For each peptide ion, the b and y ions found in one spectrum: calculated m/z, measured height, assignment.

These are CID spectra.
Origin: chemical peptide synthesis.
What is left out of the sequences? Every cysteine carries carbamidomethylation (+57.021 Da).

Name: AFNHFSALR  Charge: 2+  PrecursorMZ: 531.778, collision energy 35
- 175.12  1396 (y1+)
- 219.11  898 (b2+)
- 288.20  940 (y2+)
- 297.17  14 (y5++)
- 309.15  24 (b5++)
- 333.16  392 (b3+)
- 359.24  910 (y3+)
- 365.70  4187 (y6++)
- 388.18  56 (b7++)
- 422.72  8442 (y7++)
- 446.27  5888 (y4+)
- 470.21  2330 (b4+)
- 496.26  2627 (y8++)
- 593.34  9999 (y5+)
- 617.28  2673 (b5+)
- 704.32  1252 (b6+)
- 730.40  5302 (y6+)
- 775.35  1247 (b7+)
- 844.44  3232 (y7+)
- 888.44  1711 (b8+)
- 991.51  50 (y8+)

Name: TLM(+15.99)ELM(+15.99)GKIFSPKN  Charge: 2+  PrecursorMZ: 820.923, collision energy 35
- 261.16  568 (y2+)
- 358.21  3364 (y3+)
- 445.24  4890 (y4+)
- 468.73  578 (b8++)
- 491.22  1472 (b4+)
- 592.31  4336 (y5+)
- 604.30  1789 (b5+)
- 640.34  594 (y11++)
- 690.85  463 (b12++)
- 705.39  5439 (y6+)
- 713.86  4340 (y12++)
- 751.34  3069 (b6+)
- 754.90  9999 (b13++)
- 808.36  804 (b7+)
- 890.51  4770 (y8+)
- 936.45  2788 (b8+)
- 1037.54  3071 (y9+)
- 1049.54  4409 (b9+)
- 1150.63  2312 (y10+)
- 1196.61  5595 (b10+)
- 1279.67  603 (y11+)
- 1283.64  9892 (b11+)
- 1426.71  892 (y12+)

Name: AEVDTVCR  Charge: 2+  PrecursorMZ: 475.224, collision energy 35
- 175.12  177 (y1+)
- 201.09  5458 (b2+)
- 268.14  32 (y4++)
- 300.16  1896 (b3+)
- 335.15  1742 (y2+)
- 375.18  2307 (y6++)
- 415.18  1216 (b4+)
- 434.22  2237 (y3+)
- 439.71  393 (y7++)
- 516.23  1100 (b5+)
- 535.27  2232 (y4+)
- 615.30  703 (b6+)
- 650.29  7397 (y5+)
- 749.36  9999 (y6+)
- 775.33  192 (b7+)
- 878.40  38 (y7+)

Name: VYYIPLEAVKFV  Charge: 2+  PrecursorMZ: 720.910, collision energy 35
- 263.14  1357 (b2+)
- 265.15  1297 (y2+)
- 393.25  2837 (y3+)
- 403.24  16 (y7++)
- 426.20  4626 (b3+)
- 451.77  367 (y8++)
- 492.32  395 (y4+)
- 508.31  65 (y9++)
- 539.29  2472 (b4+)
- 563.36  438 (y5+)
- 588.84  543 (b10++)
- 589.84  340 (y10++)
- 636.34  393 (b5+)
- 662.37  2438 (b11++)
- 671.38  183 (y11++)
- 692.40  2910 (y6+)
- 749.42  2008 (b6+)
- 805.48  136 (y7+)
- 878.47  456 (b7+)
- 902.53  9999 (y8+)
- 949.50  615 (b8+)
- 1015.62  1352 (y9+)
- 1048.57  3899 (b9+)
- 1176.67  2091 (b10+)
- 1178.68  2029 (y10+)
- 1323.73  301 (b11+)
- 1341.75  59 (y11+)

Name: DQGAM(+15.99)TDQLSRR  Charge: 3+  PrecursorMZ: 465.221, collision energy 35
- 166.11  4 (y2++)
- 175.12  7 (y1+)
- 244.09  1233 (b2+)
- 266.17  59 (y4++)
- 301.11  147 (b3+)
- 330.20  163 (y5++)
- 331.22  21 (y2+)
- 372.15  49 (b4+)
- 387.71  52 (y6++)
- 418.25  46 (y3+)
- 438.24  333 (y7++)
- 511.76  791 (y8++)
- 519.19  22 (b5+)
- 531.34  23 (y4+)
- 547.27  409 (y9++)
- 575.79  9999 (y10++)
- 620.23  9 (b6+)
- 639.81  9 (y11++)
- 659.39  17 (y5+)
- 735.26  39 (b7+)
- 976.40  3 (b9+)